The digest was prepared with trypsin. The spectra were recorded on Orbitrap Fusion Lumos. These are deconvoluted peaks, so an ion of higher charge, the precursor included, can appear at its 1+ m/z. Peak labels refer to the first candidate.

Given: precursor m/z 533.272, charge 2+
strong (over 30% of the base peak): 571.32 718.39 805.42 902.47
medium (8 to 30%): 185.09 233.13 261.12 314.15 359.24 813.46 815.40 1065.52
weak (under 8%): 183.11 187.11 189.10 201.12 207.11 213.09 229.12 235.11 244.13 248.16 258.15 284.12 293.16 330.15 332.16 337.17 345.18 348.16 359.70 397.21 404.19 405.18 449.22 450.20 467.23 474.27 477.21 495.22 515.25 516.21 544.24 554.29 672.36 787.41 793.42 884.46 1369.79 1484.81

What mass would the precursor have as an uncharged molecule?
1064.529 Da, i.e. (m/z − 1.00728) × 2.

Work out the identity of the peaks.
185.09 (internal-PS); 207.11 (internal-SF-28); 213.09 (internal-PD); 233.13 (a2); 235.11 (internal-SF); 261.12 (b2); 284.12 (internal-PDA); 314.15 (internal-PSF-18); 330.15 (b3-18); 332.16 (internal-PSF); 348.16 (b3); 359.24 (y3); 359.70 (y6(2+)); 397.21 (internal-PDAI); 467.23 (a4); 474.27 (y4); 477.21 (b4-18); 495.22 (b4); 544.24 (internal-PSFPD); 554.29 (y5-17); 571.32 (y5); 718.39 (y6); 787.41 (y7-18); 805.42 (y7); 884.46 (y8-18); 902.47 (y8)

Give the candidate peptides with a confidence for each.
YPSFPDAIR, probability 99%